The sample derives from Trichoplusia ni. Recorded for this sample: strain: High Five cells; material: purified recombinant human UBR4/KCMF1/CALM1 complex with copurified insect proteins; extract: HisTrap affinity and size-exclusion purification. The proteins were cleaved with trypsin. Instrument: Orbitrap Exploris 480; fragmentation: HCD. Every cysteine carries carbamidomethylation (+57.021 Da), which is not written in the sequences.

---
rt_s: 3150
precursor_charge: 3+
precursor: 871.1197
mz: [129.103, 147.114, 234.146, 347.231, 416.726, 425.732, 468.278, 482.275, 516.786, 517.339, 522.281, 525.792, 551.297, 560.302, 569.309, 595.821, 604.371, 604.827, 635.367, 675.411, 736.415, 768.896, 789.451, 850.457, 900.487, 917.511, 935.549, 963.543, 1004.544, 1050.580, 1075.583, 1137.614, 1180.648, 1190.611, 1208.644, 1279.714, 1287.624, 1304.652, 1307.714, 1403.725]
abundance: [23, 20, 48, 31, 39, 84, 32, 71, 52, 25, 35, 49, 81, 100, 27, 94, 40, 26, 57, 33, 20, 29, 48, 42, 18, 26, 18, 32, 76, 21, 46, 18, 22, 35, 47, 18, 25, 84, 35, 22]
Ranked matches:
  RDHLLTNLSSAVNDASQNASGLLSK (very high, 99%)
Mass error: +0.4 ppm
Bonds covered: 20 of 24
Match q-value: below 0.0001
Protein match: Perilipin-4-like isoform X1 (LOC113502218, A0A7E5WFK9)
Species: Trichoplusia ni
Interpreted peaks:
129.10 y1-H2O
147.11 y1
234.15 y2
347.23 y3
416.73 b7-H2O(2+)
425.73 b7(2+)
482.28 b8(2+)
516.79 b9-H2O(2+)
517.34 y5
522.28 b4
525.79 b9(2+)
560.30 b10-H2O(2+)
569.31 b10(2+)
595.82 b11-H2O(2+)
604.37 y6
604.83 b11(2+)
635.37 b5
675.41 y7
736.42 b6
768.90 b14(2+)
789.45 y8
850.46 b7
900.49 y9-NH3
917.51 y9
935.55 a8
963.54 b8
1004.54 y10
1050.58 b9
1075.58 y11
1137.61 b10
1180.65 a11
1190.61 y12
1208.64 b11
1279.71 a12
1287.62 y13-NH3
1304.65 y13
1307.71 b12
1403.73 y14